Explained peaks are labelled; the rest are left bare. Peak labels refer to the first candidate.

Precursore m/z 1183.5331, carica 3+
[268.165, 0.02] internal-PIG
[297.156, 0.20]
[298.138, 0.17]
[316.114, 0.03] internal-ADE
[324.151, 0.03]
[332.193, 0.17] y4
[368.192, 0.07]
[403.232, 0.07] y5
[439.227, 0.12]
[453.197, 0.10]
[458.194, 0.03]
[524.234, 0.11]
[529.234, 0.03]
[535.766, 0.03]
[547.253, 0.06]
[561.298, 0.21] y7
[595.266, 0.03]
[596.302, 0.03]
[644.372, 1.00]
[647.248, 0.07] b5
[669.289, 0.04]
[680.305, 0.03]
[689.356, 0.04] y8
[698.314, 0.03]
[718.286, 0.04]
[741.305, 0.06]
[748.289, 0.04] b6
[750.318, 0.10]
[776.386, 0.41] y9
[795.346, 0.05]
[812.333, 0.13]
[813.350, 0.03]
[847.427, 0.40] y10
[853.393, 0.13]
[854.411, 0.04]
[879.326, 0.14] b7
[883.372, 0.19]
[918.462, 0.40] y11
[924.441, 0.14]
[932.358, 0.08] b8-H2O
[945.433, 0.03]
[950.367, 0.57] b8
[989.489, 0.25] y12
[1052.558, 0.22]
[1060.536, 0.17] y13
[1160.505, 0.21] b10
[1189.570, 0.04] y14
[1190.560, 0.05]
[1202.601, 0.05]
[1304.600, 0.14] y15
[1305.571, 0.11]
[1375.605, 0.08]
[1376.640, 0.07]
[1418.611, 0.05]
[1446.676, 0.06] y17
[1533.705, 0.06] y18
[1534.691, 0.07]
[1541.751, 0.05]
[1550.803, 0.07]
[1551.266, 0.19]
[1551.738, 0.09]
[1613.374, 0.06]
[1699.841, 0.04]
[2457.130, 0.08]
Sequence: C(pyrocam)PYKDTMAPIGEAGAAADAAASAADEAAAASQGTAGAGK [very weak]
Observed mass: 3547.577 Da

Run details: Organism(s): Sordaria macrospora. Sample details: strain: R19027 (wild type); genotype: wild type; genome: PRJNA391581; material: mycelium; time: 7 days; medium: BMM liquid medium; method: trypsin digestion, pH 8. The sample was digested using trypsin.